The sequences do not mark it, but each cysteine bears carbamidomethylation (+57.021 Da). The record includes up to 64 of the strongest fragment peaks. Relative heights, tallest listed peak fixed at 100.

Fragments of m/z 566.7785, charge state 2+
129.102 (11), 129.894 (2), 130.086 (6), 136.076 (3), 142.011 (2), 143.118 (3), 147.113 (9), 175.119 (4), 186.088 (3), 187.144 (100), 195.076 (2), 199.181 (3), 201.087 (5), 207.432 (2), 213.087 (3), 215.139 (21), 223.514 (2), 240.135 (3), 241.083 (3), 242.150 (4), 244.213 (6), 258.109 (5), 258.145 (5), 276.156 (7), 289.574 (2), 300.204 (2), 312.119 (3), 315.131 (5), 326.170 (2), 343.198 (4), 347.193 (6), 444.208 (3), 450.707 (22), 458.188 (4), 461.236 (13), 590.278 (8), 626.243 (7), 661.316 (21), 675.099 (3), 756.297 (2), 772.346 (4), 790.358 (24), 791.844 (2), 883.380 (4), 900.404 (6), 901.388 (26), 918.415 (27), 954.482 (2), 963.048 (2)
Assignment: TLQEAENAEK (99%)
Modified residues: none
Elemental formula: C46H77N13O20
Precursor mass error: +1.5 ppm
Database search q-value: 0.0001
Protein match: Uncharacterized protein (EHI_093740, C4LYG5)
Protein's organism: Entamoeba histolytica
Neutral mass: 1131.542 Da
Order taken from the database: T1-L2
Interpreted peaks: 129.102 is y1-18 | 130.086 is y1-17 | 147.113 is y1 | 186.088 is internal-NA | 187.144 is a2 | 201.087 is internal-EA | 215.139 is b2 | 242.150 is internal-LQ | 258.109 is internal-QE | 258.145 is y2-18 | 276.156 is y2 | 315.131 is internal-AEN | 326.170 is b3-17 | 343.198 is b3 | 347.193 is y3 | 444.208 is y4-17 | 450.707 is y8-18^2 | 458.188 is internal-QEAE | 461.236 is y4 | 590.278 is y5 | 661.316 is y6 | 772.346 is y7-18 | 790.358 is y7 | 900.404 is y8-18 | 901.388 is y8-17 | 918.415 is y8

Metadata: The analysed material came from Entamoeba histolytica HM-1:IMSS. Conditions of this sample: strain: HM-1:IMSS; material: trophozoites; genotype: empty vector (pEhEx-HA mock); treatment: DSP crosslinking; medium: BIS medium; extract: anti-HA co-immunoprecipitation eluate. Protease: trypsin. MS used: Orbitrap Fusion Lumos.